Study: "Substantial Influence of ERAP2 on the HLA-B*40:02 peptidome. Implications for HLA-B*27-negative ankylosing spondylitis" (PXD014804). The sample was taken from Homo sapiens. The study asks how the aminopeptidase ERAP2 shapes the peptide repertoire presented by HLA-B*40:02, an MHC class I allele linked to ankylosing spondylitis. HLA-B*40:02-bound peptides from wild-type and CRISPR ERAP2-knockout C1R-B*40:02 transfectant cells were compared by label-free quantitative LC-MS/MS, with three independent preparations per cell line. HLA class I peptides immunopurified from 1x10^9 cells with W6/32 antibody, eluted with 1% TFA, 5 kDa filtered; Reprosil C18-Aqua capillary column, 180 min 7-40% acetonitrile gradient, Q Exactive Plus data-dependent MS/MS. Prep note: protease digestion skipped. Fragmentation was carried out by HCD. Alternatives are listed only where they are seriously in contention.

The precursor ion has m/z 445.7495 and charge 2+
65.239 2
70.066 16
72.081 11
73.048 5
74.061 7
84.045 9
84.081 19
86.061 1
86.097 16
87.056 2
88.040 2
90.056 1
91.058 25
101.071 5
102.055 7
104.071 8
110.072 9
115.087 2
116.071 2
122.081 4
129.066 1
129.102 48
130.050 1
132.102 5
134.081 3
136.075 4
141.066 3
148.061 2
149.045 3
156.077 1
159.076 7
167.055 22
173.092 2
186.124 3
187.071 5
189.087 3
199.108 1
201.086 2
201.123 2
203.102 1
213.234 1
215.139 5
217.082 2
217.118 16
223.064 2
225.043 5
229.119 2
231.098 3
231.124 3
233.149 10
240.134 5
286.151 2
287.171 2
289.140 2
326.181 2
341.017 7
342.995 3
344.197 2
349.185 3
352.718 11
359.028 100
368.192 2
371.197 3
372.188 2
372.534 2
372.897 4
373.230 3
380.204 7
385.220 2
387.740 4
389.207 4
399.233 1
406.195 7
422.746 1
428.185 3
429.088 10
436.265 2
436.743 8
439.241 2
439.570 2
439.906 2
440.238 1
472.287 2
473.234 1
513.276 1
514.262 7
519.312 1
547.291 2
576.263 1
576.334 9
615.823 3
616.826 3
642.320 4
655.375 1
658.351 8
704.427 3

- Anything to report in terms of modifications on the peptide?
  Negative.

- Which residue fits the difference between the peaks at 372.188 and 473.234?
  gap=101.046; residue=threonine (T); residue mass=101.048

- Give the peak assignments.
  132.102 [y1], 233.149 [y2], 519.312 [y5], 576.334 [y6], 704.427 [y7], 352.718 [y7^2], 187.071 [b2], 372.188 [b4], 473.234 [b5], 658.351 [b7], 380.204 [b8^2], 215.139 [y2-H2O], 201.123 [y4-NH3^2], 371.197 [b8-H2O^2], 159.076 [a2], 287.171 [a3], 436.743 [precursor-H2O^2], 74.061 [Imm-T], 84.045 [Imm-E-H2O], 84.081 [Imm-K-NH3], 86.097 [Imm-L/I], 102.055 [Imm-E]

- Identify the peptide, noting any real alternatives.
  GEKGTGKTL - 99%

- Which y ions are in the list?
  y1, y2, y5, y6 and y7.

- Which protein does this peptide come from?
  Small ribosomal subunit protein mS29 (DAP3, P51398), residues 128 to 136.